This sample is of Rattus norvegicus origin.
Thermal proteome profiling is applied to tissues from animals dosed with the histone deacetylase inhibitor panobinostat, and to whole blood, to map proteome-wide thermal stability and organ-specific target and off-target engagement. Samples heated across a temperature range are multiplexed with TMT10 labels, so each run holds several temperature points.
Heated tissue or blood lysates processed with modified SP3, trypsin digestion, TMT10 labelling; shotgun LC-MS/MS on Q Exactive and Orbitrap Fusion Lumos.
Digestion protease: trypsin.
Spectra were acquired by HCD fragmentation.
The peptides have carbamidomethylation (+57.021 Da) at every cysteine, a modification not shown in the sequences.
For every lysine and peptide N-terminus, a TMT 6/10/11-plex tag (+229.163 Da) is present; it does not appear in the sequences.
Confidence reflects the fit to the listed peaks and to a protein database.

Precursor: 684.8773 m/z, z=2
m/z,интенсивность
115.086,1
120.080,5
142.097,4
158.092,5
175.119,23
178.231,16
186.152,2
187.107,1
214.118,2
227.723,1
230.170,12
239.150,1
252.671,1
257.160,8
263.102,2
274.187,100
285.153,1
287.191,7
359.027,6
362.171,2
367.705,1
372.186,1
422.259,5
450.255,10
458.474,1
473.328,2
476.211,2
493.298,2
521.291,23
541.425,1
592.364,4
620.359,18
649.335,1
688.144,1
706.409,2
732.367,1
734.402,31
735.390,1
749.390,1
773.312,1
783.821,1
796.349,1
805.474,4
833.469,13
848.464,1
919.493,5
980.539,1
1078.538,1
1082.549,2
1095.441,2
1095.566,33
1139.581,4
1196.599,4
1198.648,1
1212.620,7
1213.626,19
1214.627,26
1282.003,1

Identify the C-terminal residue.
Arginine, i.e. R.

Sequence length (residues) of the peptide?
Peptide length = 10 residues.

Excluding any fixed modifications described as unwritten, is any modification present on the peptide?
None.

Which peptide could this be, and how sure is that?
GYAVNVFDVR, confident, 99%

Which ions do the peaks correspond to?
{"y2+": 274.187, "b8+": 1095.566, "b5+": 734.402, "b3+": 521.291, "y1+": 175.119, "b4+": 620.359, "b6+": 833.469, "whole tag": 230.170, "b2+": 450.255, "y2-NH3+": 257.160, "b1+": 287.191, "a2+": 422.259, "y1-NH3+": 158.092, "y8+": 919.493, "imm. F": 120.080, "a6+": 805.474, "a4+": 592.364, "a3+": 493.298, "int. VN": 214.118, "int. FD": 263.102, "int. NVFD": 476.211, "int. VFD": 362.171, "a5+": 706.409, "b7+": 980.539, "b8-NH3+": 1078.538, "y6+": 749.390, "y7+": 848.464, "y6-NH3+": 732.367, "int. AVN": 285.153, "y3-NH3+": 372.186}

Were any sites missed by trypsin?
Missed sites: 0.

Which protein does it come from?
Sterol-4-alpha-carboxylate 3-dehydrogenase, decarboxylating (Nsdhl, Q5PPL3), residues 50 to 59.

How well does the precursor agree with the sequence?
The calculated value is m/z 684.8773, and the resulting error is 0.0 ppm.